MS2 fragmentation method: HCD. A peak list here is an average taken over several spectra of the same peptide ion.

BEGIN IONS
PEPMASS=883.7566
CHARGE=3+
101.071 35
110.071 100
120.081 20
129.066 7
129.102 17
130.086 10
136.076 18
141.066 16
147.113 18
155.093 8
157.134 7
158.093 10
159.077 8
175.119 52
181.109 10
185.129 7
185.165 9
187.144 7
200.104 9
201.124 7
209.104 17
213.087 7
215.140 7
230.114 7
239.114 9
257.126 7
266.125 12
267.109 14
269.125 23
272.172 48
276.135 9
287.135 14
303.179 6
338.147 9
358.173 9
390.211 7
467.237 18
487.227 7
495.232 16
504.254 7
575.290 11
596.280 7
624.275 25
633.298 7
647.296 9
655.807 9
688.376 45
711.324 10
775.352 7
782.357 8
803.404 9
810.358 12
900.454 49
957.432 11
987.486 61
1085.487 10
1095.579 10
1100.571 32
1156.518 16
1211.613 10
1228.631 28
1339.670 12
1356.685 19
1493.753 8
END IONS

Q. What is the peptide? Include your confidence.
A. GTQAHEWFQAHQQISPDLANSQR
Confidence: almost certain

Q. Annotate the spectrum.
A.
- y1+, 175.12
- y2+, 303.18
- y3+, 390.21
- y4+, 504.25
- y5+, 575.29
- y6+, 688.38
- y7+, 803.40
- y8+, 900.45
- y9+, 987.49
- y10+, 1100.57
- y11+, 1228.63
- y12+, 1356.69
- y13+, 1493.75
- b2+, 159.08
- b3+, 287.14
- b4+, 358.17
- b5+, 495.23
- b6+, 624.28
- b7+, 810.36
- b8+, 957.43
- b9+, 1085.49
- b10+, 1156.52
- b11++, 647.30
- b12++, 711.32
- b13++, 775.35
- y1-NH3+, 158.09
- y4-NH3+, 487.23
- y11-NH3+, 1211.61
- y12-NH3+, 1339.67
- b2-H2O+, 141.07
- b3-H2O+, 269.13
- b5-H2O++, 239.11
- a5+, 467.24
- a6+, 596.28
- a7+, 782.36
- int LA-CO, 157.13
- int AH-CO, 181.11
- int LA, 185.13
- int QA, 200.10
- int IS, 201.12
- int AH, 209.10
- int PD, 213.09
- int TQ, 230.11
- int QQ, 257.13
- int HQ, 266.13
- int HE, 267.11
- int FQ, 276.14
- int AHE, 338.15
- Imm-Q, 101.07
- Imm-H, 110.07
- Imm-F, 120.08

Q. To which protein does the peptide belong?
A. Nicotinate phosphoribosyltransferase (pncB, P18133), residues 216 to 238.

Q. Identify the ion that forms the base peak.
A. That's Imm-H at m/z 110.071, in other words the immonium ion of histidine.

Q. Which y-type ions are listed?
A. y1, y2, y3, y4, y5, y6, y7, y8, y9, y10, y11, y12 and y13.

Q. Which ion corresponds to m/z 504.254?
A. Ion: y4+. m/z: 504.254. Corresponds to the last 4 residues (NSQR), charge 1+.